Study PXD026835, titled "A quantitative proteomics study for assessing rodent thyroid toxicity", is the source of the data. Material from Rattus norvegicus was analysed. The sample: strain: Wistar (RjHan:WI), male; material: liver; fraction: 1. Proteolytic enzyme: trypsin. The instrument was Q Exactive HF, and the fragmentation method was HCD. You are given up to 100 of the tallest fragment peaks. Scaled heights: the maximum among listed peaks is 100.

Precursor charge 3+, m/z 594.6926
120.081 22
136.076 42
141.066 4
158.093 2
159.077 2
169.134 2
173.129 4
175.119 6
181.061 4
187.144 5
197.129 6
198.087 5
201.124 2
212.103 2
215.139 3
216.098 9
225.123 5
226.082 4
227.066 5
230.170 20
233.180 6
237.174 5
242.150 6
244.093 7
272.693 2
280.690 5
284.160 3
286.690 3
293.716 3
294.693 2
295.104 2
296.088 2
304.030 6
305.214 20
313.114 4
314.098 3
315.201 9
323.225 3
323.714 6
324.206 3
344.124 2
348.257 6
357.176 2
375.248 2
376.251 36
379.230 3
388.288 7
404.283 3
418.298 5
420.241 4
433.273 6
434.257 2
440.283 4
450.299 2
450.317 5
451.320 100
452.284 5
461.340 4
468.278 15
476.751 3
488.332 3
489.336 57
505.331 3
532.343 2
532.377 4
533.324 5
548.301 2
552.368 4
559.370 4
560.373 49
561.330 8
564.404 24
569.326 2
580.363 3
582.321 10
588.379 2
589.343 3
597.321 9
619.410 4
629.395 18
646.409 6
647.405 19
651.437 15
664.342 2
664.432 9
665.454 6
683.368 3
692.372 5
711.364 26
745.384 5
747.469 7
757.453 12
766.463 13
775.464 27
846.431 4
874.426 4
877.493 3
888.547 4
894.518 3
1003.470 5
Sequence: [TMTpro]-ALASQLQDSLK[TMTpro]
Estimated probability: 0.99
Next best: nothing close
Calculated monoisotopic mass: 1781.0544 Da; Error: +0.9 ppm; Intensity explained: 54%; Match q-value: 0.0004; Protein match: Vinculin (Vcl, P85972); Residues: 571-581; Taxon: Rattus norvegicus; Observed mass: 1781.056 Da; Order not shown by the fragments: none
Annotated peaks: 451.320 (y1 +K[TMTpro]) | 564.404 (y2 +L) | 651.437 (y3 +S) | 766.463 (y4 +D) | 894.518 (y5 +Q) | 376.251 (b1 +[TMTpro]-A) | 489.336 (b2 +L) | 560.373 (b3 +A) | 647.405 (b4 +S) | 775.464 (b5 +Q) | 888.547 (b6 +L) | 877.493 (y5-NH3) | 629.395 (b4-H2O) | 757.453 (b5-H2O) | 348.257 (a1) | 461.340 (a2) | 532.377 (a3) | 619.410 (a4) | 747.469 (a5) | 141.066 (AS-H2O internal) | 159.077 (AS internal) | 173.129 (SL-CO internal) | 198.087 (SQ-H2O internal) | 201.124 (SL internal) | 216.098 (SQ internal) | 242.150 (QL internal) | 244.093 (QD internal) | 357.176 (LQD internal) | 305.214 (cleaved tag)